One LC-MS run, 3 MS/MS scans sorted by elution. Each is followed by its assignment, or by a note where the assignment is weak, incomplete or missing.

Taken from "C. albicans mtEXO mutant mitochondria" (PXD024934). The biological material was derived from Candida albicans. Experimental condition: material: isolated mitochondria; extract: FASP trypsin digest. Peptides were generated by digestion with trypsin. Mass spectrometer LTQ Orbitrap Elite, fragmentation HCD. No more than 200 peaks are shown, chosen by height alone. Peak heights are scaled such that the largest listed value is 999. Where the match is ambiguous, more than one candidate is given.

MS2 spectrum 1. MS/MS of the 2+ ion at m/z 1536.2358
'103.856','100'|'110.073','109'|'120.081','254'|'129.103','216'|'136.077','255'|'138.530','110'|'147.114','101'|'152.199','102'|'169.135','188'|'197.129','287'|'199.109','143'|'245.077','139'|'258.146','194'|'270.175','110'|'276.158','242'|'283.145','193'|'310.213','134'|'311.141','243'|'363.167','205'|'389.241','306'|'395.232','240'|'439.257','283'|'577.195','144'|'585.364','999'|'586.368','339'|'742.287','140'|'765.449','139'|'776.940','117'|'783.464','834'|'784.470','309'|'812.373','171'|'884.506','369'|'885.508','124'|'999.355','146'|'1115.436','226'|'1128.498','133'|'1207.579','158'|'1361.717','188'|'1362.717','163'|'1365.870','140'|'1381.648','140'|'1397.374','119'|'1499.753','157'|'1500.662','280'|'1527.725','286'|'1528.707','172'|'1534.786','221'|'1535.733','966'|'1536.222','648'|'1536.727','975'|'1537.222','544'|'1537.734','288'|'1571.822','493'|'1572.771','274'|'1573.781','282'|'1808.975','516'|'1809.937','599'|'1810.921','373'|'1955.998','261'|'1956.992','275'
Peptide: YFTNMDDEVFPVNHGSYGLTPTPVLEK with an M+1 precursor
Reliability: 0.85
Competing matches: none found
Ion assignments: 110.073 [imm(H)], 120.081 [imm(F)], 129.103 [y1-H2O+], 136.077 [imm(Y)], 147.114 [y1+], 169.135 [internal PV-CO], 197.129 [internal PV], 199.109 [internal TP], 245.077 [internal DE], 258.146 [y2-H2O+], 276.158 [y2+], 283.145 [a2+], 310.213 [internal PVL], 311.141 [b2+], 363.167 [internal FTN], 389.241 [y3+], 395.232 [internal PTPV], 439.257 [internal PVLE], 585.364 [y5+], 586.368 [y5+ isotope], 765.449 [y7-H2O+], 783.464 [y7+], 784.470 [y7+ isotope], 884.506 [y8+], 885.508 [y8+ isotope], 999.355 [b8-NH3+], 1115.436 [b9+], 1207.579 [y22++], 1361.717 [y13+], 1362.717 [y13+ isotope], 1535.733 [parent++], 1536.222 [parent++ isotope], 1536.727 [parent++ 2nd isotope], 1537.222 [parent++ 3rd isotope], 1808.975 [y17+], 1955.998 [y18+], 1956.992 [y18+ isotope]

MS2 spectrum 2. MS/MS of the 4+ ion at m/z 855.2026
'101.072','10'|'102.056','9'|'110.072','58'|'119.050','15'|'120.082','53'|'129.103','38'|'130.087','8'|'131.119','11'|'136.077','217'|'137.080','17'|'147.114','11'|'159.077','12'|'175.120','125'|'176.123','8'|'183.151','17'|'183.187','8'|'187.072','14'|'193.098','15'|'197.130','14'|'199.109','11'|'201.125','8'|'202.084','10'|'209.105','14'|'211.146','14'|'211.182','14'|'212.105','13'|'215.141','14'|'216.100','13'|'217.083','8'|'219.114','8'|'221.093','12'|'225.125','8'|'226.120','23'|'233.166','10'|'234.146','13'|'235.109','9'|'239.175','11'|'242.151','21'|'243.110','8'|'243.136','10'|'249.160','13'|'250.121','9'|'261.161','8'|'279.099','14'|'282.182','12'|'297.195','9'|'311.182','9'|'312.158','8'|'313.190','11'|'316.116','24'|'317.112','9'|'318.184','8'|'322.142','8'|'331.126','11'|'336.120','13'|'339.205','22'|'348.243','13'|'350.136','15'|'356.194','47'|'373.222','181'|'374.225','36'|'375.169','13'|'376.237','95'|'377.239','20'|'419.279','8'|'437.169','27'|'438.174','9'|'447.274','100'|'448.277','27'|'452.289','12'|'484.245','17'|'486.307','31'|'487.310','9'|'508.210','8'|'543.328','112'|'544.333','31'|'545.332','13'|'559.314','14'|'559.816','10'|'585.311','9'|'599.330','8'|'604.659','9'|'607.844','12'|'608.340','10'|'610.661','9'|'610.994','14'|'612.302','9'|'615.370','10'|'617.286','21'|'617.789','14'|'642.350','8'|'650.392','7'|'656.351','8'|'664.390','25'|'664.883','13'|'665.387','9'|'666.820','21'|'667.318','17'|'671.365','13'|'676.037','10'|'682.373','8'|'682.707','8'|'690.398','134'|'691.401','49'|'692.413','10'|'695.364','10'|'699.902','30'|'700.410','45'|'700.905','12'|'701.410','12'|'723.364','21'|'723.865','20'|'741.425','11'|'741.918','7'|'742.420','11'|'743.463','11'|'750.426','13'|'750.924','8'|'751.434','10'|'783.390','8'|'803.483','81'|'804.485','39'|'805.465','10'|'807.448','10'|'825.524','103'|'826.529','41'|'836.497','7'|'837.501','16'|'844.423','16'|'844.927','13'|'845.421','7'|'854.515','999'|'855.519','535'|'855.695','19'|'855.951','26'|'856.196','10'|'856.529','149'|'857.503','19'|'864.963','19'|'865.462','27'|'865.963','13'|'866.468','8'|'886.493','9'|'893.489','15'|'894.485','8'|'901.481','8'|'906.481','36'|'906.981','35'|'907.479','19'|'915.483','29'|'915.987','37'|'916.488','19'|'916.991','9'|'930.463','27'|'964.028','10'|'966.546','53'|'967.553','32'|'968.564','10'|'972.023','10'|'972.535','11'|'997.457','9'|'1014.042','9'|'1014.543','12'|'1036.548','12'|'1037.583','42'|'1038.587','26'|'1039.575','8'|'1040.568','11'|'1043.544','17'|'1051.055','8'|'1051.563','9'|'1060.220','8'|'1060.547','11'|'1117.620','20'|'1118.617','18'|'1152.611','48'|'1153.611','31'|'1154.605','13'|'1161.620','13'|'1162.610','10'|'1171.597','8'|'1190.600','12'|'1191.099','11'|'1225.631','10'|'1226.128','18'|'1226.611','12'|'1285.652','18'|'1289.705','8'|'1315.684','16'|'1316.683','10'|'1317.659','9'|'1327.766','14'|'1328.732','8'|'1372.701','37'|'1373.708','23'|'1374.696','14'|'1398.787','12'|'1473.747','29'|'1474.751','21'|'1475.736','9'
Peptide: LLHAPAKPNYPIATND[+14.0157]TLTGYDAYLFGIPTR
Reliability: 0.20
Competing matches: LLHAPAK[+14.0157]PNYPIATNDTLTGYDAYLFGIPTR 0.15
Ion assignments, taking the likeliest candidate: 110.072 [imm(H)], 120.082 [imm(F)], 136.077 [imm(Y)], 137.080 [imm(Y) isotope], 159.077 [internal TG], 175.120 [y1+], 176.123 [y1+ isotope], 183.151 [internal PI-CO], 187.072 [internal DA], 193.098 [internal GY-CO], 197.130 [internal TL-H2O], 199.109 [internal PT], 209.105 [internal HA], 211.146 [internal PI], 212.105 [internal PN], 215.141 [internal TL], 216.100 [internal TN], 221.093 [internal GY], 233.166 [internal LF-CO], 235.109 [internal AY], 261.161 [internal LF], 279.099 [internal YD], 282.182 [internal PIA], 297.195 [internal PAK], 318.184 [internal LFG], 322.142 [internal TGY], 336.120 [internal GYD], 350.136 [internal YDA], 356.194 [y3-NH3+], 373.222 [y3+], 374.225 [y3+ isotope], 375.169 [internal PNY], 437.169 [internal TGYD], 438.174 [internal TGYD isotope], 486.307 [y4+], 487.310 [y4+ isotope], 543.328 [y5+], 544.333 [y5+ isotope], 545.332 [y5+ 2nd isotope], 585.311 [internal PNYPI], 690.398 [y6+], 691.401 [y6+ isotope], 803.483 [y7+], 804.485 [y7+ isotope], 964.028 [b18-H2O++], 966.546 [y8+], 967.553 [y8+ isotope], 968.564 [y8+ 2nd isotope], 1037.583 [y9+], 1038.587 [y9+ isotope], 1152.611 [y10+], 1153.611 [y10+ isotope], 1154.605 [y10+ 2nd isotope], 1315.684 [y11+], 1316.683 [y11+ isotope], 1372.701 [y12+], 1373.708 [y12+ isotope], 1473.747 [y13+], 1474.751 [y13+ isotope]

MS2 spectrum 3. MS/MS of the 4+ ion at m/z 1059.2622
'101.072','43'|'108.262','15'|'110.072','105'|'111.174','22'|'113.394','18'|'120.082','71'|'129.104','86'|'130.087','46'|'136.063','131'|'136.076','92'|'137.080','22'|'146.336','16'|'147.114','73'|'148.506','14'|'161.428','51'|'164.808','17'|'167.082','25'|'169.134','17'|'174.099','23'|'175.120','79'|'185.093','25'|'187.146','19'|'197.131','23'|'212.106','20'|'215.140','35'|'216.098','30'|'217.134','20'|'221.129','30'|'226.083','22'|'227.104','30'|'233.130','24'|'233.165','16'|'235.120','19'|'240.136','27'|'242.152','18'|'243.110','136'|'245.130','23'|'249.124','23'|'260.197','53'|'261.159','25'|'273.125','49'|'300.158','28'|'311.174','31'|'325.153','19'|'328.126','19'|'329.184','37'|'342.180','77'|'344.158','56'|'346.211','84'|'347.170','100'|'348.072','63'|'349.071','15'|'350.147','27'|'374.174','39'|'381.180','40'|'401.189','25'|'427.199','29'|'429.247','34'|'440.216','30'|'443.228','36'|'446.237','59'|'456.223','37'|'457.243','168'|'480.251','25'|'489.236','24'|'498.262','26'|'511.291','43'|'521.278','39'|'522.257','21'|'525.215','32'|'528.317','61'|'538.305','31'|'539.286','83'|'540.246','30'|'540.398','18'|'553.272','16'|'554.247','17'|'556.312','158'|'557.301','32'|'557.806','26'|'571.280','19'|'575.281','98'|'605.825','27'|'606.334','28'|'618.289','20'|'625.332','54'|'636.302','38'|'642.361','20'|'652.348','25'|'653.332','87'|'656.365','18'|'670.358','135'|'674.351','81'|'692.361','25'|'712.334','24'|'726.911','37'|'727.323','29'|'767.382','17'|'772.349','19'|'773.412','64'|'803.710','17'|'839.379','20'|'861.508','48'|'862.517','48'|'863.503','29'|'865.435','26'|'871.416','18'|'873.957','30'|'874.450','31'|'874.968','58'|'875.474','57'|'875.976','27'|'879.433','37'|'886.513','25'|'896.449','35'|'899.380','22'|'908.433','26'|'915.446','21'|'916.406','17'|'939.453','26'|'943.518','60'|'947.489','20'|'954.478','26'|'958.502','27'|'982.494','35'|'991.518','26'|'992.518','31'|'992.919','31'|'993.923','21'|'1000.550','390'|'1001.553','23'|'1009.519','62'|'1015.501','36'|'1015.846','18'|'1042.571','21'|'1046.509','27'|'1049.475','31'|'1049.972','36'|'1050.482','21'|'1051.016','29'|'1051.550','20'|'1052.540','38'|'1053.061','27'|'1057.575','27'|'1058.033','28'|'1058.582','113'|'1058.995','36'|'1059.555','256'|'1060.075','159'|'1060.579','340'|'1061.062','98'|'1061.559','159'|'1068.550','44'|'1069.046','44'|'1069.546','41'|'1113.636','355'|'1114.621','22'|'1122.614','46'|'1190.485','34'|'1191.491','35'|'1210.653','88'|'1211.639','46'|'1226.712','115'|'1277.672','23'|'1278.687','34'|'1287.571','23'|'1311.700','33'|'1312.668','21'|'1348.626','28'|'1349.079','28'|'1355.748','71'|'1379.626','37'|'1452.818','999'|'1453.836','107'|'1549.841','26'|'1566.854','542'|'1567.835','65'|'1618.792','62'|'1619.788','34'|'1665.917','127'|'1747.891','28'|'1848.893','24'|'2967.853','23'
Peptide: NPYSHQFSNDPYYSFHLPDNTNGIITPHDPIYDILK with an M+1 precursor
Reliability: 0.85
Competing matches: none found
Ion assignments: 101.072 [imm(Q)], 110.072 [imm(H)], 120.082 [imm(F)], 129.104 [y1-H2O+], 130.087 [y1-NH3+], 136.076 [imm(Y)], 137.080 [imm(Y) isotope], 147.114 [y1+], 187.146 [y3++], 212.106 [b2+], 260.197 [y2+], 347.170 [a3+], 480.251 [y8-NH3++], 557.301 [y9++], 557.806 [y9++ isotope], 605.825 [y10++], 727.323 [b6+], 861.508 [y7+], 862.517 [y7+ isotope], 899.380 [b23+++], 992.919 [b16++], 1049.475 [b17++], 1049.972 [b17++ isotope], 1050.482 [b17++ 2nd isotope], 1068.550 [y19++], 1069.046 [y19++ isotope], 1069.546 [y19++ 2nd isotope], 1190.485 [b10+], 1191.491 [b10+ isotope], 1210.653 [y10+], 1287.571 [b33+++], 1311.700 [y11+]